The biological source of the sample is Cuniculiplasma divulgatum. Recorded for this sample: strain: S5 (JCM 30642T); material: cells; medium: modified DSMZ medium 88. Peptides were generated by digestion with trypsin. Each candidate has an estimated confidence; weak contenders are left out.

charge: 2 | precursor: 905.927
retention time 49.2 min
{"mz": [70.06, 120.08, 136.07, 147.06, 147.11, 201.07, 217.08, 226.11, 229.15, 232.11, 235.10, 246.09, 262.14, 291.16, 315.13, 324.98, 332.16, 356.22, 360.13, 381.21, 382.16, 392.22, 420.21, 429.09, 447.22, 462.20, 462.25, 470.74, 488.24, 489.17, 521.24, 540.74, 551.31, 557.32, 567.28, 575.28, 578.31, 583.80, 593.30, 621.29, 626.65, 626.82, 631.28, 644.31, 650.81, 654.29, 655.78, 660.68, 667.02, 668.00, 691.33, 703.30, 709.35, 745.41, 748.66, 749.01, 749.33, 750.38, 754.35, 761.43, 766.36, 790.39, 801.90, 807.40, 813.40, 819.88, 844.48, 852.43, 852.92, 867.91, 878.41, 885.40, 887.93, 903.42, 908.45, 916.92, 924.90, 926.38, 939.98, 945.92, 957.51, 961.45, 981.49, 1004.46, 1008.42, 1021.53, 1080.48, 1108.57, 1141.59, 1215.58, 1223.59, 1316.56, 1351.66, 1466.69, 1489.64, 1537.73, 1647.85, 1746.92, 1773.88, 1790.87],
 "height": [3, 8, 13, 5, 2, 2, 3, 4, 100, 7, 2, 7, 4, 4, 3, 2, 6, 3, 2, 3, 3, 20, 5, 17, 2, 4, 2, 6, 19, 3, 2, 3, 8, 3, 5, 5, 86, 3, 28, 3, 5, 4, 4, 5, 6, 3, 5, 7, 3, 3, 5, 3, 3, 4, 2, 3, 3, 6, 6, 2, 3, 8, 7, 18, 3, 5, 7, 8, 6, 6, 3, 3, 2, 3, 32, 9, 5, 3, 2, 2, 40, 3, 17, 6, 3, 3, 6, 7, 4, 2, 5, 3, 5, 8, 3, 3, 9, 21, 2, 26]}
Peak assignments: y6 (750.38), y7 (807.40), y8 (908.45), y9 (1021.53), y10 (1108.57), y11 (1223.59), y12 (1351.66), y13 (1466.69), y14 (1537.73), y15(2+) (819.88), b7 (703.30), b9 (903.42), b10 (1004.46), b9-H2O (885.40)
Matches:
- TATADQDSLTGPDSIYR: 90%
Share of listed intensity explained: 13% | Cleavages seen: 10 of 16 | Taxon: Cuniculiplasma divulgatum | Residues the ladder does not order: T1-A2, P12-R17